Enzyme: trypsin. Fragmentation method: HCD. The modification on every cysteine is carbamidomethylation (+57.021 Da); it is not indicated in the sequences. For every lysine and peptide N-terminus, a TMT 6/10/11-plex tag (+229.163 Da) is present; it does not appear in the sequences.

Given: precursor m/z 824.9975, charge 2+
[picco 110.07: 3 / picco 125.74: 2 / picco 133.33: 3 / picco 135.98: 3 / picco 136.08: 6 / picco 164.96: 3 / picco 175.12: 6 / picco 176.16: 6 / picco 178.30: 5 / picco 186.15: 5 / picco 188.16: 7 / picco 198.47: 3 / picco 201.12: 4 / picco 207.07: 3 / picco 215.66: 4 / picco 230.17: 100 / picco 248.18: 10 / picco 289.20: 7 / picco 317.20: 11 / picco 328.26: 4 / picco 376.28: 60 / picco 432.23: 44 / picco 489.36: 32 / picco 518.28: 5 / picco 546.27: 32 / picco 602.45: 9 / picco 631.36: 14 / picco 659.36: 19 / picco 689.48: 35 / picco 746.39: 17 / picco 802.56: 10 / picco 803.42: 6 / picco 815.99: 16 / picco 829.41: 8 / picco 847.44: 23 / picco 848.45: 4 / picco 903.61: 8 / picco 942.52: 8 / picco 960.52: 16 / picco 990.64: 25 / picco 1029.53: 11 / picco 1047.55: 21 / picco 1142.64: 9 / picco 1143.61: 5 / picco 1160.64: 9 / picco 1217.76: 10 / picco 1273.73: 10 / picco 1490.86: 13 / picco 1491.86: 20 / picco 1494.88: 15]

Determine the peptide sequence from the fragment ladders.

Precursor m/z 824.9975, charge 2+, neutral mass 1647.980 Da.

Start at 19.018 (water plus a proton) and follow the y series from the C-terminus:
y1 376.28: +357.26 = K(+229.16)
y2 489.36: +113.08 = L/I
y3 602.45: +113.09 = L/I
y4 689.48: +87.03 = S
y5 802.56: +113.08 = L/I
y6 903.61: +101.05 = T
y7 990.64: +87.03 = S
y9 1217.76: +227.12 = possibly A + R, or L/I + N, or Q + V
The last y ion falls 431.23 short of MH+, which corresponds to possibly A + M, or D + S, after taking off the terminal +229.16

b series, N-terminal end first, starting from the mass of a proton (1.007):
b1 317.20: +316.19 = S with the terminal +229.16
b2 432.23: +115.03 = D
b3 546.27: +114.04 = N
b4 659.36: +113.09 = L/I
b5 746.39: +87.03 = S
b6 847.44: +101.05 = T
b7 960.52: +113.08 = L/I
b8 1047.55: +87.03 = S
b9 1160.64: +113.09 = L/I
b10 1273.73: +113.09 = L/I
Subtracting water and the last b ion from MH+: 357.25 = K(+229.16)

Sequence matched: SDNISTISILK (theoretical mass 1647.981 Da). Caveat: nothing in these steps tells L from I.

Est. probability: 99%
Fragment matches:
y1 376.28
y2 489.36
y3 602.45
y4 689.48
y5 802.56
y6 903.61
y7 990.64
y9 1217.76
b1 317.20
b2 432.23
b3 546.27
b4 659.36
b5 746.39
b6 847.44
b7 960.52
b8 1047.55
b9 1160.64
b10 1273.73
b8-H2O 1029.53
b9-NH3 1143.61
a1 289.20
a3 518.28
a4 631.36
p-H2O++ 815.99
int IS 201.12
tag ion 230.17